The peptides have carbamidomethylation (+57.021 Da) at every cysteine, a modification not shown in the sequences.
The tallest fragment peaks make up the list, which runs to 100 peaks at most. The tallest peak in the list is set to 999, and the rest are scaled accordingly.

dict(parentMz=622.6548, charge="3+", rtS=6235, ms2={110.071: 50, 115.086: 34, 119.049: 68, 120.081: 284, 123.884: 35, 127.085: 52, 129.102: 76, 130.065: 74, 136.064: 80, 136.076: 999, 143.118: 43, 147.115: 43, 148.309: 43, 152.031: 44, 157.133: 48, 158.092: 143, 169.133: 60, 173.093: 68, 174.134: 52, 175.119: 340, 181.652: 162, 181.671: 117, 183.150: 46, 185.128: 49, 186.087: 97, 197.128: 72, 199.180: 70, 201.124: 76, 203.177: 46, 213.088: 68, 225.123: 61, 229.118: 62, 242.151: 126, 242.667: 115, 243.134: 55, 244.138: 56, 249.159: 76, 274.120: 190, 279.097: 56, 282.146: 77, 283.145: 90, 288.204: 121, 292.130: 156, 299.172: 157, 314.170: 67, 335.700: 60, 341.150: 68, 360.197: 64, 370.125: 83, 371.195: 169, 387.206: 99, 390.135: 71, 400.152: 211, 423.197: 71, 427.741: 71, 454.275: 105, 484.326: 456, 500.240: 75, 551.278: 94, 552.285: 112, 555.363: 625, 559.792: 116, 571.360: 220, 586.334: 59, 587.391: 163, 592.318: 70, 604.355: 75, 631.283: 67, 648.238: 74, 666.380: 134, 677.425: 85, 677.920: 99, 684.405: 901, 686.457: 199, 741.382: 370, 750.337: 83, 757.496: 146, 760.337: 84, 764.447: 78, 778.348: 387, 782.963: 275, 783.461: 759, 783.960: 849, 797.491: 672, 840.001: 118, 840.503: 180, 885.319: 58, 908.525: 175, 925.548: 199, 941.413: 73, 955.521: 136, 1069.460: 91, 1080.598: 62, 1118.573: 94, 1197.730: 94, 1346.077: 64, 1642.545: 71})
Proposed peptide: IQEEMFYQLEAPVLR (0.99)
Elemental formula: C85H132N20O25S
Calculated monoisotopic mass: 1864.9393 Da
Share of listed intensity explained: 47%
Cleavages seen: 12 of 14
Species: Mycobacterium tuberculosis
Precursor neutral mass: 1864.943 Da
Peak annotations:
  136.076 immonium Y
  684.405 y6
  797.491 y7
  555.363 y5
  484.326 y4
  778.348 b6
  175.119 y1
  120.081 immonium F
  925.548 y8
  908.525 y8-NH3
  371.195 b3
  292.130 int. YQ
  158.092 y1-NH3
  242.151 b2
  288.204 y2
  242.667 y4^2
  552.285 int. FYQL
  454.275 y8-H2O^2
  1069.460 b8
  760.337 b6-H2O
  500.240 b4
  941.413 b7
  197.128 int. PV
  390.135 int. EEM
  631.283 b5
  314.170 int. LEA
  225.123 b2-NH3
  169.133 int. PV-CO
  243.134 int. LE

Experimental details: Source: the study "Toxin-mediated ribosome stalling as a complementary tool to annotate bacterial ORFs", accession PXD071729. The sample was sourced from Mycobacterium tuberculosis H37Rv. The protein sample was treated with trypsin for digestion. MS instrument: Orbitrap Eclipse.